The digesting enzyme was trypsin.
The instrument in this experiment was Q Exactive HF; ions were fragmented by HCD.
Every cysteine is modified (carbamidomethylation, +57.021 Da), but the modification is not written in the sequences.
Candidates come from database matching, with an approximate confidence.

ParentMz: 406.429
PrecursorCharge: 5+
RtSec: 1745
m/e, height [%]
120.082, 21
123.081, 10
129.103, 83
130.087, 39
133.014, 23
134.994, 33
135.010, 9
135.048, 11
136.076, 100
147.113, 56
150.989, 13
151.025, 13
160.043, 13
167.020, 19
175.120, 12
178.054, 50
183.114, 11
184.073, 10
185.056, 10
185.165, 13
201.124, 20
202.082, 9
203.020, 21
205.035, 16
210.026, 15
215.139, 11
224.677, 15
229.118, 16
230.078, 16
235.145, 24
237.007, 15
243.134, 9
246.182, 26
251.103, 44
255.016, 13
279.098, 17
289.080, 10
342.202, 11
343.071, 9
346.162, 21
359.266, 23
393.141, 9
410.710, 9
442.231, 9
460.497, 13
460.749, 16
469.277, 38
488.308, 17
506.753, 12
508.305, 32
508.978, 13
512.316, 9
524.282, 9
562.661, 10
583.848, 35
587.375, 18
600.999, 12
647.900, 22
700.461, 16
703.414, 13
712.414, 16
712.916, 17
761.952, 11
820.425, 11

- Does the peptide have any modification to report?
  Nope.

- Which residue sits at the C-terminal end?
  Lysine, i.e. K.

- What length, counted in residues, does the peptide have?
  18 residues long.

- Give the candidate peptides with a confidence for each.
  INDYVEKGSHGKIVELVK
Match confidence: very high
Other contenders: n/a

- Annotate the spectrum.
  y1-H2O at 129.103, y1-NH3 at 130.087, Imm-Y at 136.076, y1 at 147.113, y2 at 246.182, int IVE at 342.202, y3 at 359.266, int NDY at 393.141, y4 at 488.308, y14+++ at 508.305, y15+++ at 562.661, y11++ at 583.848, y5 at 587.375, y16+++ at 600.999, y12++ at 647.900, y6 at 700.461, y13-H2O++ at 703.414, y13++ at 712.414, y13++ isotope at 712.916, y14++ at 761.952

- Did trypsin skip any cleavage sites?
  The number of missed sites is 2: after K7 and K12.

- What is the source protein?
  Alpha-1-antiproteinase (SERPINA1, P34955, Bos taurus), residues 179 to 196.

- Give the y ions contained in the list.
  y1, y2, y3, y4, y5, y6, y11, y12, y13, y14, y15 and y16.